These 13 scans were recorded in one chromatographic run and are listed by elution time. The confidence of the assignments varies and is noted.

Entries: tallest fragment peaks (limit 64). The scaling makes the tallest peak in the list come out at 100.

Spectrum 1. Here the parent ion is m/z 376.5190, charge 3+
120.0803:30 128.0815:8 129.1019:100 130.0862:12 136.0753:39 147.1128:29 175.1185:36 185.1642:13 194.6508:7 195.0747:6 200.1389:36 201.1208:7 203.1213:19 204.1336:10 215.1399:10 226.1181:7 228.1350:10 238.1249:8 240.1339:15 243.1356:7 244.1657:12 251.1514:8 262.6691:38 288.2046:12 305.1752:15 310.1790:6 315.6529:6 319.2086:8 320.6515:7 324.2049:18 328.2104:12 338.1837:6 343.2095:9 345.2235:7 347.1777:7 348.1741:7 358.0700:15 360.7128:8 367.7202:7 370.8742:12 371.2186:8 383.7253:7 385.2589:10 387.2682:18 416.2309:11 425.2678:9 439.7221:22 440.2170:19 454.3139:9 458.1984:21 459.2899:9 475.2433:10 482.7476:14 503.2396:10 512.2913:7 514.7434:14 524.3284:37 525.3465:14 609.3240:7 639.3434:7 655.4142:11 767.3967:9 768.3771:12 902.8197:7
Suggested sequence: VLM[Oxidation]QHC[Carbamidomethyl]PAR
Estimated confidence: 0.90
Elemental formula: C46H78N16O13S2
Precursor mass error: -2.1 ppm
Cleavages seen: 6 of 8
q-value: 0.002
Ion assignments: 175.1185 = y1+, 185.1642 = a2+, 320.6515 = y5++, 343.2095 = y3+, 458.1984 = y7++, 503.2396 = y4+, 514.7434 = y8++

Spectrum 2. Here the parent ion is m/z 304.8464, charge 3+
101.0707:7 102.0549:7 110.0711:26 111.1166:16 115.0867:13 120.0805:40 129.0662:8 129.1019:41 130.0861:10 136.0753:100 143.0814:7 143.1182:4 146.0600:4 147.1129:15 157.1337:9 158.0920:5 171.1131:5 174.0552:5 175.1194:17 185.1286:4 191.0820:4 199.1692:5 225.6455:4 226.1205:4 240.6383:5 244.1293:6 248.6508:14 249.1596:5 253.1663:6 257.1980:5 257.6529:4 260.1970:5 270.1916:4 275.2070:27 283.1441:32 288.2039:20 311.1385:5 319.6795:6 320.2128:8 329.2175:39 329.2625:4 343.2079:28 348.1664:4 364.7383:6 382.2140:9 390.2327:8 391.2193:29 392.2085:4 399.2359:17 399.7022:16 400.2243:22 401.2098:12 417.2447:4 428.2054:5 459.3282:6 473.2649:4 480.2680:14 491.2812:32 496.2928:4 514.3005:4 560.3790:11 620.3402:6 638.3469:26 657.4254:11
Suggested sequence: IREPELR
Estimated confidence: 0.95
Elemental formula: C39H69N13O12
Precursor mass error: -1.6 ppm
Cleavages seen: 6 of 6
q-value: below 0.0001
Ion assignments: 102.0549 = imm(E), 158.0920 = y1-NH3+, 175.1194 = y1+, 248.6508 = b4++, 253.1663 = b2-NH3+, 257.6529 = y4++, 270.1916 = b2+, 288.2039 = y2+, 382.2140 = b3-NH3+, 391.2193 = y6-H2O++, 399.2359 = b3+, 400.2243 = y6++, 417.2447 = y3+, 496.2928 = b4+, 514.3005 = y4+

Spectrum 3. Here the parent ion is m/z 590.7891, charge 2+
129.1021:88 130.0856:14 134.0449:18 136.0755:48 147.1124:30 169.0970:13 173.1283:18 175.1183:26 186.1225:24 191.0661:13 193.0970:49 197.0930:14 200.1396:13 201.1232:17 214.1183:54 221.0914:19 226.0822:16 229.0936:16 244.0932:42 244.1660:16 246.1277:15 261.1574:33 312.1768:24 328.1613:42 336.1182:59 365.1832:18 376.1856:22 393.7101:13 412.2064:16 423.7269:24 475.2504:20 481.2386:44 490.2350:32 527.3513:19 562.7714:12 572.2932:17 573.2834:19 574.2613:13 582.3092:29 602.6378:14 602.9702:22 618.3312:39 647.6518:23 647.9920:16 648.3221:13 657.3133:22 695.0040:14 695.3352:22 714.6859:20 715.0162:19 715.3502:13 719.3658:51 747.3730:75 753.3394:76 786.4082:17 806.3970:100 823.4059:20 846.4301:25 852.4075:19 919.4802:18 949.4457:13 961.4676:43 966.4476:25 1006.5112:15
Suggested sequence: SSSLSGSAELSR
Estimated confidence: 0.90
Elemental formula: C46H81N15O21
Precursor mass error: -8.0 ppm
Cleavages seen: 5 of 11
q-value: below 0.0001
Organism: Cricetulus griseus
Ion assignments: 175.1183 = y1+, 244.0932 = b3-H2O+, 719.3658 = y7+, 806.3970 = y8+, 919.4802 = y9+, 1006.5112 = y10+
Probably co-isolated: VNNVYDVDNK, 2+, precursor 590.29. Ions: 147.1124 = y1+, 214.1183 = b2+, 328.1613 = b3+, 475.2504 = y4+, 753.3394 = y6+, 852.4075 = y7+, 966.4476 = y8+

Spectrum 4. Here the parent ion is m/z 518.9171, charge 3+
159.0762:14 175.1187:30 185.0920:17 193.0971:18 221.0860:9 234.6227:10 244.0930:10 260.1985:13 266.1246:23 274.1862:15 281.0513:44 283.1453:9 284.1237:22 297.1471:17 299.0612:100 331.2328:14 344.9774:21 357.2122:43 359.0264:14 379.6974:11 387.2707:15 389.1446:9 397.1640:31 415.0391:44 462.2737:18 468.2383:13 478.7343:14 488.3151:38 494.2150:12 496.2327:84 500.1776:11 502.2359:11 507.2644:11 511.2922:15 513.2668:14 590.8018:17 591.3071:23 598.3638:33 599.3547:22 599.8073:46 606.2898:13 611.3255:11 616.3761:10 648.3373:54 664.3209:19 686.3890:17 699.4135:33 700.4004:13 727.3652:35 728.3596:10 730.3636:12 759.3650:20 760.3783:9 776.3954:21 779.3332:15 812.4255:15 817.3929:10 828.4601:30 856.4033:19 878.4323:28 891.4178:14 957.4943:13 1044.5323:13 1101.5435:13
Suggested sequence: AGHMVPADQGEMALK
Estimated confidence: 0.99
Elemental formula: C65H107N19O21S2
Precursor mass error: -2.3 ppm
Cleavages seen: 10 of 14
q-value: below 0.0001
Organism: Cricetulus griseus
Ion assignments: 260.1985 = y2+, 266.1246 = b3+, 284.1237 = int. PAD, 297.1471 = b6++, 331.2328 = y3+, 379.6974 = y7-H2O++, 397.1640 = b4+, 462.2737 = y4+, 468.2383 = a5+, 496.2327 = b5+, 648.3373 = y6+, 664.3209 = b7+, 759.3650 = y7-NH3+, 776.3954 = y7+, 891.4178 = y8+

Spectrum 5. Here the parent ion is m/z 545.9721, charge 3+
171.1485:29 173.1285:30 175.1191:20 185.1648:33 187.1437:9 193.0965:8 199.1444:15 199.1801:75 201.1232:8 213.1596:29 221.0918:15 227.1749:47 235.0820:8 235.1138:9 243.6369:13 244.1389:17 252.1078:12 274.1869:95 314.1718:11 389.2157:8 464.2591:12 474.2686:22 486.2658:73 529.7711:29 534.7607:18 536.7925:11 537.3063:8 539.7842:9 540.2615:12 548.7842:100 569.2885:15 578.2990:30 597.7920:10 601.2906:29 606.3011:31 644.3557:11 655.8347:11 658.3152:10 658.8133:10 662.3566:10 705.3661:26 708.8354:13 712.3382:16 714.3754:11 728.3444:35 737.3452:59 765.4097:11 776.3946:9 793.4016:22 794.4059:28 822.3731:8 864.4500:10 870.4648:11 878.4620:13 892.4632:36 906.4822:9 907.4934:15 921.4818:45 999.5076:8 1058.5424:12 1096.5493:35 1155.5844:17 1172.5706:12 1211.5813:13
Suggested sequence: LLVVDPETDEHLKK
Estimated confidence: 0.90
Elemental formula: C73H122N18O24
Precursor mass error: +4.0 ppm
Cleavages seen: 6 of 13
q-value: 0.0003
Organism: Cricetulus griseus
Ion assignments: 199.1801 = a2+, 227.1749 = b2+, 314.1718 = int. VVD, 539.7842 = y9-H2O++, 548.7842 = y9++, 606.3011 = y10++, 655.8347 = y11++, 705.3661 = y12++, 870.4648 = y7+, 999.5076 = y8+, 1211.5813 = y10+

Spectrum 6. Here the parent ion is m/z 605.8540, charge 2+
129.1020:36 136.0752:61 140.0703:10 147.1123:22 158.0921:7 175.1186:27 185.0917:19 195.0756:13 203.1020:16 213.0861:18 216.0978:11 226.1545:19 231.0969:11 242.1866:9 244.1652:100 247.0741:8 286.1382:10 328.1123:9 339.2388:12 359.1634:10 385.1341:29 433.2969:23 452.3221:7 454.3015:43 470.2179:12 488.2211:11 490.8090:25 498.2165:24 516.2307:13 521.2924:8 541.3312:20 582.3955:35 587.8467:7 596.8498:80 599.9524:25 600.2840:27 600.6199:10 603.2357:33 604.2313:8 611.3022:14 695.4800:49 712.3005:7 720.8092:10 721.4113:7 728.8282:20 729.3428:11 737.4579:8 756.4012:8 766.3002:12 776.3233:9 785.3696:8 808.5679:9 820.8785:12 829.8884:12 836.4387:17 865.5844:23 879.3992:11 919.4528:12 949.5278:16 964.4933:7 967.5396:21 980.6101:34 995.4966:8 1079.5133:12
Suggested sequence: ETDGLLKPLPK
Estimated confidence: 0.99
Elemental formula: C55H95N13O17
Precursor mass error: -2.8 ppm
Cleavages seen: 9 of 10
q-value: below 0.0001
Organism: Cricetulus griseus
Ion assignments: 129.1020 = y1-H2O+, 147.1123 = y1+, 203.1020 = a2+, 213.0861 = b2-H2O+, 226.1545 = y2-H2O+, 231.0969 = b2+, 242.1866 = int. LK, 244.1652 = y2+, 286.1382 = int. DGL, 328.1123 = b3-H2O+, 339.2388 = y3-H2O+, 385.1341 = b4-H2O+, 433.2969 = y8++, 452.3221 = int. LLKP, 454.3015 = y4+, 490.8090 = y9++, 498.2165 = b5-H2O+, 516.2307 = b5+, 541.3312 = y10++, 582.3955 = y5+, 596.8498 = precursor-H2O++, 611.3022 = b6-H2O+, 695.4800 = y6+, 808.5679 = y7+, 865.5844 = y8+, 949.5278 = b9-H2O+, 967.5396 = b9+, 980.6101 = y9+
Probably co-isolated: MDQDSLSSSLK, 2+, precursor 605.78. Ions: 247.0741 = b2+, 521.2924 = y5+, 721.4113 = y7+, 836.4387 = y8+, 964.4933 = y9+, 1079.5133 = y10+

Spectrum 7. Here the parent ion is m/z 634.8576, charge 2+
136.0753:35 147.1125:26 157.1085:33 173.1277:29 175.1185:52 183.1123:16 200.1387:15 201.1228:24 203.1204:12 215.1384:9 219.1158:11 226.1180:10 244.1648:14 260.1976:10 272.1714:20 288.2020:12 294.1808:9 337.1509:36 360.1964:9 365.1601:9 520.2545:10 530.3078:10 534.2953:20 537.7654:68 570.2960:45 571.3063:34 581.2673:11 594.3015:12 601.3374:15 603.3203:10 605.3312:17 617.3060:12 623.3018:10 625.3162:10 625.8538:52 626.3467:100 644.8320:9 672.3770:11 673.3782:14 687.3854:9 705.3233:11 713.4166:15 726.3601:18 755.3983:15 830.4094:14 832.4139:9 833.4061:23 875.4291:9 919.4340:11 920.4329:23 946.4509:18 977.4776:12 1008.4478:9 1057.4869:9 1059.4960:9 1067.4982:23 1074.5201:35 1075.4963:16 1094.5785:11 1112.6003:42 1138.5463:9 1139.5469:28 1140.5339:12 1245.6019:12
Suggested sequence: RPIFPPLSGER
Estimated confidence: 0.60
Other possibilities: something else (confidence 0.40)
Ion assignments: 157.1085 = y1-H2O+, 175.1185 = y1+, 625.8538 = precursor-H2O++, 626.3467 = precursor-NH3++, 755.3983 = y7+, 1094.5785 = b10+, 1112.6003 = y10+

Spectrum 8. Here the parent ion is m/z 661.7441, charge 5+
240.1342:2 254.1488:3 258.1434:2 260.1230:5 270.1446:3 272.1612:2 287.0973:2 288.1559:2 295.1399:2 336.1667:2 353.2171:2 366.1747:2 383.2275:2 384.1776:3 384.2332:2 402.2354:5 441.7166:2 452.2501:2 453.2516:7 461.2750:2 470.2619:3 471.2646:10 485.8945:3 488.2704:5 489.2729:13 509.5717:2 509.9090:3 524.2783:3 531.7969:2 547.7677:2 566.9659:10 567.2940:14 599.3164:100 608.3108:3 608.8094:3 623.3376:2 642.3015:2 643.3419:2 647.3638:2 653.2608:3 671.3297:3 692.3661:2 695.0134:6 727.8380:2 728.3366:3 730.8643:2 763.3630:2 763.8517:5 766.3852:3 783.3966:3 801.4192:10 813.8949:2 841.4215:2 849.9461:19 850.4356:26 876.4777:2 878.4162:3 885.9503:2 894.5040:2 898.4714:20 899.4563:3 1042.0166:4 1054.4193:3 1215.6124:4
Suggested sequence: LASVPAGGAVAVSAAPGSAAPAASSAPAAAEEKKDEK
Estimated confidence: 0.90
Elemental formula: C141H234N40O51
Precursor mass error: -3.2 ppm
Cleavages seen: 10 of 36
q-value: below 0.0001
Organism: Cricetulus griseus
Ion assignments: 240.1342 = int. AAP, 254.1488 = b3-H2O+, 258.1434 = y2-H2O+, 272.1612 = b3+, 353.2171 = b4-H2O+, 524.2783 = y9++, 567.2940 = y17+++, 599.3164 = y11-H2O++, 608.3108 = y11++, 608.8094 = y11++ isotope, 647.3638 = y5+, 695.0134 = y22+++, 730.8643 = y14++, 766.3852 = y15++, 841.4215 = y17-H2O++, 850.4356 = y17++, 876.4777 = b11-H2O+, 885.9503 = y18++, 894.5040 = b11+, 1042.0166 = y22++, 1215.6124 = y11+

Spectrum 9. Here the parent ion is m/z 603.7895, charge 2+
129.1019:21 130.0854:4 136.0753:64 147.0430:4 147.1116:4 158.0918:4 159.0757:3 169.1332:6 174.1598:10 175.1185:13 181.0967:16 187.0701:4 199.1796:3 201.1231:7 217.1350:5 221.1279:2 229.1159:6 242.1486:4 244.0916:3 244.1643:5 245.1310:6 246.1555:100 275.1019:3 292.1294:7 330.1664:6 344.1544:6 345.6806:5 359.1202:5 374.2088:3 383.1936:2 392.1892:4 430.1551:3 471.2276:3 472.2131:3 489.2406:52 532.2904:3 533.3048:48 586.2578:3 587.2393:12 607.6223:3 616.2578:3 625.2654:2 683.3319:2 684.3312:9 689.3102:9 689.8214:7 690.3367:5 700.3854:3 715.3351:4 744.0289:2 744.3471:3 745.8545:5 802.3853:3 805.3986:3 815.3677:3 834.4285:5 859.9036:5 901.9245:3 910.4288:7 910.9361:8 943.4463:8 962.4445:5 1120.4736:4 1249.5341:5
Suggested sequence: LMFMPADEPR
Estimated confidence: 0.60
Other possibilities: something else (confidence 0.40)
Ion assignments: 158.0918 = y1-NH3+, 175.1185 = y1+, 217.1350 = a2+, 245.1310 = b2+, 684.3312 = y6+, 815.3677 = y7+, 962.4445 = y8+

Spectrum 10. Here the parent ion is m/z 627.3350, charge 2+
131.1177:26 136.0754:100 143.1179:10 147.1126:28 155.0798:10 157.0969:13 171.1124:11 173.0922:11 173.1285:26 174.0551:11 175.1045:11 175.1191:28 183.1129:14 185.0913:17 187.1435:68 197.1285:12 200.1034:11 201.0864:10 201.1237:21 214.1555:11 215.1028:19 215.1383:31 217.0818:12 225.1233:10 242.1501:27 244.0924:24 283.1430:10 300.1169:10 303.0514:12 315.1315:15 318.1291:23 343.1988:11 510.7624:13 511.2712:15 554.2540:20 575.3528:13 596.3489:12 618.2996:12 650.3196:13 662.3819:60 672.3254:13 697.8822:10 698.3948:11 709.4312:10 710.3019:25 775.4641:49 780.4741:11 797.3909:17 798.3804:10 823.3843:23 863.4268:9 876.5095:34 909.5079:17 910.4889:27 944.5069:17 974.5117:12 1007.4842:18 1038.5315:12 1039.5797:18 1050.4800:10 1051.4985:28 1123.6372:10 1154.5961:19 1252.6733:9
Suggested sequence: VDYTLSSSLLR
Estimated confidence: 0.90
Elemental formula: C55H92N14O19
Precursor mass error: -8.7 ppm
Cleavages seen: 7 of 10
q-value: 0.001
Ion assignments: 136.0754 = imm(Y), 175.1191 = y1+, 215.1028 = b2+, 575.3528 = y5+, 662.3819 = y6+, 775.4641 = y7+, 876.5095 = y8+, 1039.5797 = y9+, 1154.5961 = y10+

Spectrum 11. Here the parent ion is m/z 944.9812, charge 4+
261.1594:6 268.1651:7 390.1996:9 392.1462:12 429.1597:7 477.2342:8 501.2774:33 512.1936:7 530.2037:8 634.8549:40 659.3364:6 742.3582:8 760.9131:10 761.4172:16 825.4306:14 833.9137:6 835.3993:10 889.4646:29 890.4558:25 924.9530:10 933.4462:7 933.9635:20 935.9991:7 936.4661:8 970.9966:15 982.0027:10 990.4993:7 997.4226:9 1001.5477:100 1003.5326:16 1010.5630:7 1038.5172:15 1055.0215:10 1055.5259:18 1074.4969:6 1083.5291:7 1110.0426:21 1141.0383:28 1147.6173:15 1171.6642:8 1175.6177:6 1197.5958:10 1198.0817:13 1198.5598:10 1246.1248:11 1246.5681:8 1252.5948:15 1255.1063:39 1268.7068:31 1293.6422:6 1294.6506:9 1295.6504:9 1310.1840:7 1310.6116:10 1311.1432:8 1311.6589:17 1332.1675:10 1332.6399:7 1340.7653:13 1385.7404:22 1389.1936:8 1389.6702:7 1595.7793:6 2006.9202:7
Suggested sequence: FLELGKEDELHPELESLEGDLDPGLPSTEDVILK
Estimated confidence: 0.90
Elemental formula: C168H266N38O60
Precursor mass error: +0.7 ppm
Cleavages seen: 14 of 33
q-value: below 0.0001
Ion assignments: 261.1594 = b2+, 268.1651 = int. PGL, 390.1996 = b3+, 501.2774 = y9++, 634.8549 = y12++, 890.4558 = b15++, 924.9530 = b16-H2O++, 933.9635 = b16++, 982.0027 = b17-NH3++, 990.4993 = b17++, 1001.5477 = y9+, 1055.0215 = b18++, 1055.5259 = y20-NH3++, 1083.5291 = b19++, 1141.0383 = b20++, 1171.6642 = y11+, 1197.5958 = b21++, 1246.5681 = b22-NH3++, 1255.1063 = b22++, 1268.7068 = y12+, 1293.6422 = b11-H2O+, 1294.6506 = b11-NH3+, 1295.6504 = b11-NH3+ isotope, 1311.6589 = b11+, 1595.7793 = b29++

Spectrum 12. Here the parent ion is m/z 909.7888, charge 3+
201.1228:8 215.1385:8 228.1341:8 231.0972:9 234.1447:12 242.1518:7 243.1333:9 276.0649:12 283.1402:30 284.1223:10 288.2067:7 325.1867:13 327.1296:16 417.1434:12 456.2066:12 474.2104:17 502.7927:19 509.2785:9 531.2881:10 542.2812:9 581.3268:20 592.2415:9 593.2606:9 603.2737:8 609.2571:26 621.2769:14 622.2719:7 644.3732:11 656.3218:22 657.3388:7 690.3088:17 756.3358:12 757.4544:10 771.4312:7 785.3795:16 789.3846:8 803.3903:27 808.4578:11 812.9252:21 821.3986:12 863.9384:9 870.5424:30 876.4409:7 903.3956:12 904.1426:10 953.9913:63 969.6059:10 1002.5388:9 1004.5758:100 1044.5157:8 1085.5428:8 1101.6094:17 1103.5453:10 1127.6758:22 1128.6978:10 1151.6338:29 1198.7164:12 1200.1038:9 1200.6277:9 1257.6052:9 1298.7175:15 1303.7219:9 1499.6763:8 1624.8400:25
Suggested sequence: SGSLEFSIPGQPNDFFPVQVSFISK
Estimated confidence: 0.90
Elemental formula: C127H187N29O38
Precursor mass error: -5.4 ppm
Cleavages seen: 10 of 24
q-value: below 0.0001
Ion assignments: 201.1228 = int. SL, 215.1385 = int. LE-CO, 228.1341 = int. VQ, 234.1447 = y2+, 243.1333 = int. LE, 283.1402 = int. PGQ, 325.1867 = int. PVQ, 327.1296 = int. PND, 456.2066 = b5-H2O+, 474.2104 = b5+, 502.7927 = y9++, 581.3268 = y5+, 603.2737 = b6-H2O+, 621.2769 = b6+, 690.3088 = b7-H2O+, 803.3903 = b8-H2O+, 808.4578 = y7+, 812.9252 = y14++, 821.3986 = b8+, 953.9913 = y17++, 1004.5758 = y9+, 1085.5428 = b11-H2O+, 1103.5453 = b11+, 1151.6338 = y10+, 1298.7175 = y11+, 1624.8400 = y14+

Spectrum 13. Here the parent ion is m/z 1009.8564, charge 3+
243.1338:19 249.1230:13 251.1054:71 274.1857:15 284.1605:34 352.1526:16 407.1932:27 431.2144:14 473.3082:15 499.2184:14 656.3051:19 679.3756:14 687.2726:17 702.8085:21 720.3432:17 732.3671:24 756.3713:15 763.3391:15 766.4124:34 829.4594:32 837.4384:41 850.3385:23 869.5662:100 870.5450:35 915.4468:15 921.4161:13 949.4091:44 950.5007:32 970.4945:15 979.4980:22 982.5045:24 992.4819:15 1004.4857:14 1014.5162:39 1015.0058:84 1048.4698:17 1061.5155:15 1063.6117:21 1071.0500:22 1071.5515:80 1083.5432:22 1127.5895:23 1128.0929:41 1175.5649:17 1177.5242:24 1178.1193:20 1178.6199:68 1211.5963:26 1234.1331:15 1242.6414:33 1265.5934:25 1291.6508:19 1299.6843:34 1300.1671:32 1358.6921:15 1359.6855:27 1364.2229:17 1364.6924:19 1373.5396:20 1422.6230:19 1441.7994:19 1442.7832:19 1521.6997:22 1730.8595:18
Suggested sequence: TSLENQTLLAQVEELFQTLHSQNEVR
Estimated confidence: 0.90
Elemental formula: C130H211N37O46
Precursor mass error: +5.4 ppm
Cleavages seen: 12 of 25
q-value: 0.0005
Organism: Cricetulus griseus
Ion assignments: 274.1857 = y2+, 284.1605 = b3-H2O+, 431.2144 = b4+, 732.3671 = y6+, 970.4945 = y16-NH3++, 982.5045 = y8+, 1014.5162 = y17++, 1071.0500 = y18++, 1071.5515 = b10+, 1083.5432 = y9+, 1127.5895 = y19++, 1128.0929 = y19++ isotope, 1178.1193 = y20++, 1211.5963 = y10+, 1358.6921 = y11+

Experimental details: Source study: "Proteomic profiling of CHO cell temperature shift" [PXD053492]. The sample originates from Cricetulus griseus. Experimental condition: strain: CHO-K1 (monoclonal antibody producing); material: cells; medium: SFM-II; treatment: 37 °C (no shift). Digestion of the proteins employed trypsin. The instrument was Orbitrap Eclipse, and the fragmentation method was HCD.